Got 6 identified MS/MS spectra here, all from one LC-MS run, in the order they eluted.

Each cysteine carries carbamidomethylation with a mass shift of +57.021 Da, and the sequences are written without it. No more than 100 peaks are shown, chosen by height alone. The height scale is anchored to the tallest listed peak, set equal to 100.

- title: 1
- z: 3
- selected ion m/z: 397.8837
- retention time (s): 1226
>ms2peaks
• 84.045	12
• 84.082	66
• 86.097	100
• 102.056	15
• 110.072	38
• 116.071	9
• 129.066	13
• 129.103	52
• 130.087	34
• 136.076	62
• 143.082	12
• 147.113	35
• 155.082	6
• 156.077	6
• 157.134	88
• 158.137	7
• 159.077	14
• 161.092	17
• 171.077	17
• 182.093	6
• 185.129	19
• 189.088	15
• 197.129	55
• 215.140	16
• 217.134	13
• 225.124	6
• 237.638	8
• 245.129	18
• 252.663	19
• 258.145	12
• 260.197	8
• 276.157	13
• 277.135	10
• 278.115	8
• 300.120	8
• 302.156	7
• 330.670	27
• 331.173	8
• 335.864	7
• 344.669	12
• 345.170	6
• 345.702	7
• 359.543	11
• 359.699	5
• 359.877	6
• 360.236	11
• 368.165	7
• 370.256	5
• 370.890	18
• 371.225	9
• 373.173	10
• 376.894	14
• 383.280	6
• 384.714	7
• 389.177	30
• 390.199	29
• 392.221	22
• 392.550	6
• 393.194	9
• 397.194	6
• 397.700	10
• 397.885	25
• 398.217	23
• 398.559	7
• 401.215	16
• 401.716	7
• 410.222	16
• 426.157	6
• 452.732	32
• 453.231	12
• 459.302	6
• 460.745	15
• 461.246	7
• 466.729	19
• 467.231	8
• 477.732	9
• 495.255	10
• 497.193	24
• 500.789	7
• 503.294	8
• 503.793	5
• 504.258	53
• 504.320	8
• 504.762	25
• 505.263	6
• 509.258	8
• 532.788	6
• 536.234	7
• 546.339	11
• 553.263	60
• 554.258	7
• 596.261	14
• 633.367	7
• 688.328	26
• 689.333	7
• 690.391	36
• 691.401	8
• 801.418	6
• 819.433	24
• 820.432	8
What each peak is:
147.113,y1
260.197,y2
504.320,y4
252.663,y4++
503.294,y8++
335.864,y8+++
359.543,y9+++
688.328,b6
344.669,b6++
393.194,b7++
466.729,b8++
129.103,y1-H2O
130.087,y1-NH3
159.077,a2
397.885,p+++
84.082,K-NH3 immonium
86.097,L/I immonium
110.072,H immonium
345.170,b6++ 13C
359.877,y9+++ 13C
398.217,p+++ 13C
467.231,b8++ 13C
503.793,y8++ 13C
689.333,b6 13C
Rank 1: DAHRAHPFIK (0.99)
Precursor mass error: -1.3 ppm | Source protein: Coatomer subunit epsilon (Cope, O89079) | Protein positions: 279-288 | Order taken from the database: H3-H6

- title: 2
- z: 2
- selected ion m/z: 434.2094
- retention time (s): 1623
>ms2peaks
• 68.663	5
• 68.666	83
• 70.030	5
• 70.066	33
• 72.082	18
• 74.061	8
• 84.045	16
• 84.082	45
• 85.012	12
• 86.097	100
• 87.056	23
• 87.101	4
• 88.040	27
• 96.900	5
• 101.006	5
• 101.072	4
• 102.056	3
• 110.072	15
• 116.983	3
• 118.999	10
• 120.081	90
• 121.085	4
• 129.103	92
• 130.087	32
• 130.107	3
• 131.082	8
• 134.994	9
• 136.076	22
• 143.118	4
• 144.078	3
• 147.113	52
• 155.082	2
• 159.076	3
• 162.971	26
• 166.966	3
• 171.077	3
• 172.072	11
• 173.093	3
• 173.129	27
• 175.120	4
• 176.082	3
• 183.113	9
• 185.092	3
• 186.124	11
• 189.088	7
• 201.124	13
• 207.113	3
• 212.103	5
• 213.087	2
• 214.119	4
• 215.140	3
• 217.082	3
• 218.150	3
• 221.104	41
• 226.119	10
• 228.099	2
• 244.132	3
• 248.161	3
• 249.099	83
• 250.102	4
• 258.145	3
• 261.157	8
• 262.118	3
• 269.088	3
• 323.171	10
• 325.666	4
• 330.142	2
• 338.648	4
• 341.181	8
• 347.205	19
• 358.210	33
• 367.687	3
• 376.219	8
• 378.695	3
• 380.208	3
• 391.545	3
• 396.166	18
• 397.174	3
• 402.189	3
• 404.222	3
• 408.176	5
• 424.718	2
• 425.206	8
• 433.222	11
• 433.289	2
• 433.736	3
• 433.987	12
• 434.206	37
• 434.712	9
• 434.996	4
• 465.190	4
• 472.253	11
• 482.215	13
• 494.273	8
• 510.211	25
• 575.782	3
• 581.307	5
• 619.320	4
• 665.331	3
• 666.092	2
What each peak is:
147.113,y1
261.157,y2
358.210,y3
472.253,y4
619.320,y5
378.695,y6++
249.099,b2
396.166,b3
510.211,b4
129.103,y1-H2O
130.087,y1-NH3
244.132,y2-NH3
341.181,y3-NH3
84.045,a1
221.104,a2
482.215,a4
425.206,p-H2O++
70.066,P immonium
84.082,K-NH3 immonium
87.056,N immonium
101.072,Q immonium
110.072,H immonium
120.081,F immonium
121.085,F immonium 13C
130.107,y1-H2O 13C
250.102,b2 13C
Rank 1: [Gln->pyro-Glu]-QHFNPNK (0.99)
Precursor mass error: +0.9 ppm | Source protein: Cytochrome P450 20A1 (Cyp20a1, Q8BKE6) | Protein positions: 89-95 | Order taken from the database: none

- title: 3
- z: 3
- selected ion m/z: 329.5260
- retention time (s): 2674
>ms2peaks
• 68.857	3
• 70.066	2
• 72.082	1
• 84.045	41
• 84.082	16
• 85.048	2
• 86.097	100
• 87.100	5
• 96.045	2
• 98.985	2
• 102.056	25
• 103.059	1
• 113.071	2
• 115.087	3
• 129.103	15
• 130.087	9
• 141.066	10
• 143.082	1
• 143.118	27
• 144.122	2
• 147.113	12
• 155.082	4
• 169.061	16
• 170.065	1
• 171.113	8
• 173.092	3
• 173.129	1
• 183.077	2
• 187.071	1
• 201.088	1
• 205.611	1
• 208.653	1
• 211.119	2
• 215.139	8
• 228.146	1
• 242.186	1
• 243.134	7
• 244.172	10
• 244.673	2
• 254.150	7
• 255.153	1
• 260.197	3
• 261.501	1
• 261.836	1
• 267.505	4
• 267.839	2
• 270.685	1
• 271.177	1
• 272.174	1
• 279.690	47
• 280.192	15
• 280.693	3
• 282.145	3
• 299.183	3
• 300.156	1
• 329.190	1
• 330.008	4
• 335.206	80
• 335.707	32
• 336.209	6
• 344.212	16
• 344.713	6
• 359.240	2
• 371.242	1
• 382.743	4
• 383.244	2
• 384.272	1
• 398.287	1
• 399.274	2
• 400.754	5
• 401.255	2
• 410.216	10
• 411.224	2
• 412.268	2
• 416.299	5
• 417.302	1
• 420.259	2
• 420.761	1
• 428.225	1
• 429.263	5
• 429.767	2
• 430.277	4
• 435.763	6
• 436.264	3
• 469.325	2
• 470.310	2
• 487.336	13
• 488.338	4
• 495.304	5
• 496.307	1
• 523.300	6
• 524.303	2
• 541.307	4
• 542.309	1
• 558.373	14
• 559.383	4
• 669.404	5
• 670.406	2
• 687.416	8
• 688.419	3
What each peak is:
147.113,y1
260.197,y2
416.299,y3
208.653,y3++
487.336,y4
244.172,y4++
558.373,y5
279.690,y5++
687.416,y6
344.212,y6++
400.754,y7++
267.505,y7+++
429.263,y8++
187.071,b2
300.156,b3
129.103,y1-H2O
130.087,y1-NH3
242.186,y2-H2O
398.287,y3-H2O
399.274,y3-NH3
469.325,y4-H2O
470.310,y4-NH3
271.177,y5-NH3++
669.404,y6-H2O
335.206,y6-H2O++
420.259,y8-H2O++
169.061,b2-H2O
282.145,b3-H2O
102.056,a1
115.087,int AA-CO
143.082,int AA
143.118,int GL-CO
171.113,int GL
173.092,int EA-CO
183.077,int EA-H2O
201.088,int EA
215.139,int LE-CO
228.146,int AR
243.134,int LE
299.183,int AAR
412.268,int AARL
428.225,int EAAR
84.045,E-H2O immonium
84.082,K-NH3 immonium
86.097,L/I immonium
85.048,E-H2O immonium 13C
87.100,L/I immonium 13C
103.059,a1 13C
144.122,int GL-CO 13C
170.065,b2-H2O 13C
244.673,y4++ 13C
267.839,y7+++ 13C
280.192,y5++ 13C
280.693,y5++ 13C2
335.707,y6-H2O++ 13C
336.209,y6-H2O++ 13C2
344.713,y6++ 13C
401.255,y7++ 13C
417.302,y3 13C
420.761,y8-H2O++ 13C
429.767,y8++ 13C
488.338,y4 13C
670.406,y6-H2O 13C
688.419,y6 13C
Rank 1: EGLEAARLK (0.99)
Precursor mass error: +0.5 ppm | Source protein: Betaine--homocysteine S-methyltransferase 1 (Bhmt, O35490) | Protein positions: 233-241 | Order taken from the database: none

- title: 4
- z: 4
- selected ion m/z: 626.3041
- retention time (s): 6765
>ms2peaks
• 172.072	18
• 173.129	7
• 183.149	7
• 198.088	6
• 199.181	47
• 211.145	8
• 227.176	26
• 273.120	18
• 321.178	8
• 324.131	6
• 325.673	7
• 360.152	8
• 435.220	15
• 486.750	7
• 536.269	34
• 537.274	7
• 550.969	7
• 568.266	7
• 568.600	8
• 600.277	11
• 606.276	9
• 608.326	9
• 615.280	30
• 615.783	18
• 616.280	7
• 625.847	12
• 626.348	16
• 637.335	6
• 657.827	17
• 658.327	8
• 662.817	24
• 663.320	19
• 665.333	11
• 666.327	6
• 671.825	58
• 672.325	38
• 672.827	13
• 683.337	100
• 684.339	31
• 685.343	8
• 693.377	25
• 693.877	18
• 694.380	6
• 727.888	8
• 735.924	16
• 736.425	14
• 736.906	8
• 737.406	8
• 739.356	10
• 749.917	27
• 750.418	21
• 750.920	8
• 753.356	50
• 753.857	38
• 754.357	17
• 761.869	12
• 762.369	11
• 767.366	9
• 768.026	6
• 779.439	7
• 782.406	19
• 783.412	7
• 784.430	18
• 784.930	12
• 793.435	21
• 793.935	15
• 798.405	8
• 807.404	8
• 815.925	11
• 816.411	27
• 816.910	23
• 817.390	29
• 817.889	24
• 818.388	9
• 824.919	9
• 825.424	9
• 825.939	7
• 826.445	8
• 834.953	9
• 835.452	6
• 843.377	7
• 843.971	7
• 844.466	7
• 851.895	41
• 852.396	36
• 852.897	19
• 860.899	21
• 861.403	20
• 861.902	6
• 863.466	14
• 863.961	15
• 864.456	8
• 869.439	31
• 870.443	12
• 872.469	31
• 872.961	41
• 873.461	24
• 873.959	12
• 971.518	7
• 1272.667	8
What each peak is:
321.178,y3
435.220,y4
536.269,y5
683.337,y6
782.406,y7
869.439,y8
600.277,b5
615.280,b11++
671.825,b12++
753.356,b13++
817.390,b14++
860.899,b15++
665.333,y6-H2O
606.276,b11-H2O++
662.817,b12-H2O++
851.895,b15-H2O++
537.274,y5 13C
615.783,b11++ 13C
616.280,b11++ 13C2
663.320,b12-H2O++ 13C
672.325,b12++ 13C
672.827,b12++ 13C2
684.339,y6 13C
685.343,y6 13C2
753.857,b13++ 13C
754.357,b13++ 13C2
783.412,y7 13C
817.889,b14++ 13C
818.388,b14++ 13C2
852.396,b15-H2O++ 13C
852.897,b15-H2O++ 13C2
861.403,b15++ 13C
861.902,b15++ 13C2
870.443,y8 13C
Rank 1: FSDHIEEGRASIYQSVFTNSSK (0.99)
Precursor mass error: +2.0 ppm | Source protein: Flavin-containing monooxygenase 3 (Fmo3, P97501) | Protein positions: 43-64 | Order taken from the database: F1-I5, E6-S11, S20-K22

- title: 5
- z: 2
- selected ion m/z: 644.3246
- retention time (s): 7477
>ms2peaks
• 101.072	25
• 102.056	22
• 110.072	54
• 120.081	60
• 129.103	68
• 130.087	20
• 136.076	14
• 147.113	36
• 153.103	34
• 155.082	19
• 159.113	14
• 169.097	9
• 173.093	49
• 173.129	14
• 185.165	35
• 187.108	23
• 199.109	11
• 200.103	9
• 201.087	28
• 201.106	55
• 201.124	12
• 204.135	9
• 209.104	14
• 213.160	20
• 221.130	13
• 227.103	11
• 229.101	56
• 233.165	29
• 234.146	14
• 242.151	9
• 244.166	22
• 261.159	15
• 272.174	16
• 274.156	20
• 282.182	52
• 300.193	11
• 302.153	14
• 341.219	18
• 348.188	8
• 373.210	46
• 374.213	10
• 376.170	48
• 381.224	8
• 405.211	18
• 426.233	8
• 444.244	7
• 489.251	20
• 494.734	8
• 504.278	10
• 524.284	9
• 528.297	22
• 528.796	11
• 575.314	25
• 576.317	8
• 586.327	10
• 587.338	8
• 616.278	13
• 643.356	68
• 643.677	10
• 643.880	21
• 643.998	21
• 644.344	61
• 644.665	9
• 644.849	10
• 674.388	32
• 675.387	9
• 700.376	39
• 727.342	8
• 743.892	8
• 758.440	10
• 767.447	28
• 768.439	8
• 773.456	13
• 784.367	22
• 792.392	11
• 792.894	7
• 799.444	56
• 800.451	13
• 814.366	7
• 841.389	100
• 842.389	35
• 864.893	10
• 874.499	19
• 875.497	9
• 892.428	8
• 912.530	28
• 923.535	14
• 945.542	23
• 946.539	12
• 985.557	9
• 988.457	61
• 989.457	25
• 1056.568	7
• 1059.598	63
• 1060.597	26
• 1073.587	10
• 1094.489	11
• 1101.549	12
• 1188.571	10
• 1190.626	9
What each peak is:
147.113,y1
234.146,y2
727.342,y6
784.367,y7
841.389,y8
988.457,y9
494.734,y9++
1101.549,y10
1188.571,y11
187.108,b2
300.193,b3
504.278,b5
129.103,y1-H2O
130.087,y1-NH3
489.251,y4-H2O
169.097,b2-H2O
282.182,b3-H2O
159.113,a2
405.211,int SLFG
120.081,F immonium
136.076,Y immonium
842.389,y8 13C
989.457,y9 13C
Rank 1: VSLFGGGYCISK (0.99)
Precursor mass error: +1.3 ppm | Source protein: Retinol dehydrogenase 16 (Rdh16, O54909) | Protein positions: 169-180 | Order taken from the database: G7-I10
Probably co-isolated: PMFIVNTNVPR [z=2] - b2 229.101, y2 272.174, b3 376.170, y5 586.327, y6 700.376, y7 799.444, y8 912.530, y9 1059.598

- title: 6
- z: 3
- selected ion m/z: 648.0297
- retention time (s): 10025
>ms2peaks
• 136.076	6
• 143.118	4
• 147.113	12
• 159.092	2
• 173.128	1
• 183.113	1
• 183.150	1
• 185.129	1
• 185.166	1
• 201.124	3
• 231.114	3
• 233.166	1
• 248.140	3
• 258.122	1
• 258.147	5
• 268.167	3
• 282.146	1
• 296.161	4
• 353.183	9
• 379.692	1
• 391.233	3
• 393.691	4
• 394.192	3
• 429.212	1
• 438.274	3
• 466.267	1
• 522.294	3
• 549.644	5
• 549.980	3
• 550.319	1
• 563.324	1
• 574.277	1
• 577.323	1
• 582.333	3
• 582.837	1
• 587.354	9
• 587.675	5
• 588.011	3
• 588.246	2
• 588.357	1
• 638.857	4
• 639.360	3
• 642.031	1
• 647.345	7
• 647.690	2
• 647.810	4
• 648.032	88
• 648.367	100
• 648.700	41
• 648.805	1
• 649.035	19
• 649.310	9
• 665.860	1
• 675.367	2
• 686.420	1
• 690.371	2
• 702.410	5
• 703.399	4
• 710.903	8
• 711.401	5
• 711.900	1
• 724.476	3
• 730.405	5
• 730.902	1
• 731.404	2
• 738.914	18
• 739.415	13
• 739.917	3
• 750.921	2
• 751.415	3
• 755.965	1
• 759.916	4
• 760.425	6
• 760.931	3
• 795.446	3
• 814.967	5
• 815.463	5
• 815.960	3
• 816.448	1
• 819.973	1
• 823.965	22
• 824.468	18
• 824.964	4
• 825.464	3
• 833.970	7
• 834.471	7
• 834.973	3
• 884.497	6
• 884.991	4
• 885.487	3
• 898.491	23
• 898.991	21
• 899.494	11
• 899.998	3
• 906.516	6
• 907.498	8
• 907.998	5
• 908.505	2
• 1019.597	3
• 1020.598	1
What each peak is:
147.113,y1
522.294,y4
906.516,y7
582.333,y9++
703.399,y11++
738.914,y12++
795.446,y13++
823.965,y14++
549.644,y14+++
296.161,b3
353.183,b4
466.267,b5
710.903,b13++
760.425,b14++
833.970,b15++
898.491,b16++
258.147,y2-H2O
730.405,y12-NH3++
814.967,y14-H2O++
268.167,a3
438.274,a5
642.031,p-H2O+++
648.032,p+++
185.129,int AI
549.980,y14+++ 13C
550.319,y14+++ 13C2
582.837,y9++ 13C
648.367,p+++ 13C
648.700,p+++ 13C2
649.035,p+++ 13C3
711.401,b13++ 13C
711.900,b13++ 13C2
730.902,y12-NH3++ 13C
731.404,y12-NH3++ 13C2
739.415,y12++ 13C
739.917,y12++ 13C2
760.931,b14++ 13C
815.463,y14-H2O++ 13C
815.960,y14-H2O++ 13C2
824.468,y14++ 13C
824.964,y14++ 13C2
825.464,y14++ 13C3
834.471,b15++ 13C
834.973,b15++ 13C2
898.991,b16++ 13C
899.494,b16++ 13C2
899.998,b16++ 13C3
Rank 1: [Gln->pyro-Glu]-QAIGIALETRRLDVFEK (0.99)
Precursor mass error: -0.6 ppm | Source protein: 26S proteasome non-ATPase regulatory subunit 1 (Psmd1, Q3TXS7) | Protein positions: 149-165 | Order taken from the database: Q1-I3, L7-E8, T9-R10, R11-D13

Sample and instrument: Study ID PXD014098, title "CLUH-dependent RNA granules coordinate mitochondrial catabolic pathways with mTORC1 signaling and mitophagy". Species: Mus musculus. The study asks how the mRNA-binding protein CLUH organises mitochondrial metabolism in liver cells in response to nutrients. Label-free proteomics compared primary hepatocytes from liver-specific Cluh knockout mice and wild-type littermates, under basal glucose-rich medium and after 2 h of HBSS starvation. Experimental condition: material: primary hepatocytes; genotype: liver-specific Cluh knockout. For digestion, trypsin was used. These are HCD spectra acquired on Q Exactive.